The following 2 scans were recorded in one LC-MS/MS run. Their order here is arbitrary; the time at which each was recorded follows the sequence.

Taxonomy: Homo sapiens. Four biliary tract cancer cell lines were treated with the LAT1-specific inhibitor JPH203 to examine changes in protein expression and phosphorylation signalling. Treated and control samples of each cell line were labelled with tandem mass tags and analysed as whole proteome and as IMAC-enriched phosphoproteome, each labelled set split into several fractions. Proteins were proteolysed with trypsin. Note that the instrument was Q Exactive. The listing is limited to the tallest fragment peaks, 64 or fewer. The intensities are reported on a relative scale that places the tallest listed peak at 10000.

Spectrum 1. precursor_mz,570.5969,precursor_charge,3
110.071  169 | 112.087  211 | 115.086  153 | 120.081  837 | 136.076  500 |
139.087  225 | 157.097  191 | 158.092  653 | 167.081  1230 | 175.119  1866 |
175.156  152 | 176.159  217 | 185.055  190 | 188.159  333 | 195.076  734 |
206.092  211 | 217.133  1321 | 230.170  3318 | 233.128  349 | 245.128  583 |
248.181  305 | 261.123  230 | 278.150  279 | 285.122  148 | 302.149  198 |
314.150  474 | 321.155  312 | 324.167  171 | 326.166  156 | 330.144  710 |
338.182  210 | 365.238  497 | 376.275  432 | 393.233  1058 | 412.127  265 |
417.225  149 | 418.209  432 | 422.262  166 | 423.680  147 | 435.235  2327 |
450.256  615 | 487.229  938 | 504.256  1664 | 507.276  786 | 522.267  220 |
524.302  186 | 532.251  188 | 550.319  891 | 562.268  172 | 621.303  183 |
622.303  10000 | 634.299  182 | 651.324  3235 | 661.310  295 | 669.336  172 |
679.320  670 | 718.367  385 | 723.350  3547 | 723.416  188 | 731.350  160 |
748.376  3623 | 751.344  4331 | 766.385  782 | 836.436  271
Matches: {"(+229.16)-YGGDEIPFS(+79.97)PYR": 0.99}
What each peak is:
110.071  169 [n/a] | 112.087  211 [imm. R-NH3] | 115.086  153 [n/a] | 120.081  837 [imm. F] | 136.076  500 [imm. Y] |
139.087  225 [n/a] | 157.097  191 [n/a] | 158.092  653 [y1-NH3] | 167.081  1230 [n/a] | 175.119  1866 [y1] |
175.156  152 [n/a] | 176.159  217 [n/a] | 185.055  190 [n/a] | 188.159  333 [n/a] | 195.076  734 [n/a] |
206.092  211 [n/a] | 217.133  1321 [internal PF-CO] | 230.170  3318 [cleaved tag] | 233.128  349 [internal PY-CO] | 245.128  583 [internal PF] |
248.181  305 [n/a] | 261.123  230 [internal PY] | 278.150  279 [n/a] | 285.122  148 [n/a] | 302.149  198 [n/a] |
314.150  474 [n/a] | 321.155  312 [y2-NH3] | 324.167  171 [n/a] | 326.166  156 [y5-H3PO4^2] | 330.144  710 [n/a] |
338.182  210 [y2] | 365.238  497 [a1] | 376.275  432 [n/a] | 393.233  1058 [b1] | 412.127  265 [internal PFS(+79.97)] |
417.225  149 [y3-H2O] | 418.209  432 [y3-NH3] | 422.262  166 [a2] | 423.680  147 [y6^2] | 435.235  2327 [y3] |
450.256  615 [b2] | 487.229  938 [n/a] | 504.256  1664 [y4-H3PO4] | 507.276  786 [b3] | 522.267  220 [n/a] |
524.302  186 [n/a] | 532.251  188 [n/a] | 550.319  891 [n/a] | 562.268  172 [n/a] | 621.303  183 [n/a] |
622.303  10000 [b4] | 634.299  182 [n/a] | 651.324  3235 [y5-H3PO4] | 661.310  295 [n/a] | 669.336  172 [n/a] |
679.320  670 [n/a] | 718.367  385 [n/a] | 723.350  3547 [a5] | 723.416  188 [n/a] | 731.350  160 [n/a] |
748.376  3623 [y6-H3PO4] | 751.344  4331 [b5] | 766.385  782 [n/a] | 836.436  271 [n/a]
Eluted at 74.8 min

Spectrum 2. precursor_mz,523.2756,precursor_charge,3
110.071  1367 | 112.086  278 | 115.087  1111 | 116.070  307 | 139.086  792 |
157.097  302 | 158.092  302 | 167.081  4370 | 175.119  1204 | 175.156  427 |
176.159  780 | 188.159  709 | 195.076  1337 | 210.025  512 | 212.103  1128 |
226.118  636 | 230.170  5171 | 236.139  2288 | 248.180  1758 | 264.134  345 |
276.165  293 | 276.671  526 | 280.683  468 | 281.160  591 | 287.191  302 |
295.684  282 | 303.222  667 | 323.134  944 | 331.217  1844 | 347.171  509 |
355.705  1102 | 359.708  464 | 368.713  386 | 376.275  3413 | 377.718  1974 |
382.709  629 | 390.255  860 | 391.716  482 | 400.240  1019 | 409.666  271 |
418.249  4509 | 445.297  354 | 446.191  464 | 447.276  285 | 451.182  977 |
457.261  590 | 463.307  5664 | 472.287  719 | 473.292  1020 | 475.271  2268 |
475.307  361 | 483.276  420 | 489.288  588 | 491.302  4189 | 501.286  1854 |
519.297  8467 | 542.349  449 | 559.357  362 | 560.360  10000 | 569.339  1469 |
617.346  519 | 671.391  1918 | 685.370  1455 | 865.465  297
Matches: {"(+229.16)-TSTPS(+79.97)PQPSK(+229.16)": 0.98}
What each peak is:
110.071  1367 [n/a] | 112.086  278 [n/a] | 115.087  1111 [n/a] | 116.070  307 [n/a] | 139.086  792 [n/a] |
157.097  302 [n/a] | 158.092  302 [n/a] | 167.081  4370 [n/a] | 175.119  1204 [n/a] | 175.156  427 [n/a] |
176.159  780 [n/a] | 188.159  709 [n/a] | 195.076  1337 [n/a] | 210.025  512 [n/a] | 212.103  1128 [n/a] |
226.118  636 [internal PQ] | 230.170  5171 [cleaved tag] | 236.139  2288 [n/a] | 248.180  1758 [n/a] | 264.134  345 [n/a] |
276.165  293 [n/a] | 276.671  526 [n/a] | 280.683  468 [y3^2] | 281.160  591 [n/a] | 287.191  302 [n/a] |
295.684  282 [n/a] | 303.222  667 [a1] | 323.134  944 [n/a] | 331.217  1844 [b1] | 347.171  509 [n/a] |
355.705  1102 [n/a] | 359.708  464 [n/a] | 368.713  386 [n/a] | 376.275  3413 [y1] | 377.718  1974 [n/a] |
382.709  629 [n/a] | 390.255  860 [a2] | 391.716  482 [n/a] | 400.240  1019 [b2-H2O] | 409.666  271 [n/a] |
418.249  4509 [b2] | 445.297  354 [y2-H2O] | 446.191  464 [n/a] | 447.276  285 [n/a] | 451.182  977 [n/a] |
457.261  590 [n/a] | 463.307  5664 [y2] | 472.287  719 [n/a] | 473.292  1020 [n/a] | 475.271  2268 [n/a] |
475.307  361 [n/a] | 483.276  420 [n/a] | 489.288  588 [n/a] | 491.302  4189 [a3] | 501.286  1854 [b3-H2O] |
519.297  8467 [b3] | 542.349  449 [y3-H2O] | 559.357  362 [n/a] | 560.360  10000 [y3] | 569.339  1469 [n/a] |
617.346  519 [n/a] | 671.391  1918 [y4-NH3] | 685.370  1455 [b5-H3PO4] | 865.465  297 [n/a]
Eluted at 39.5 min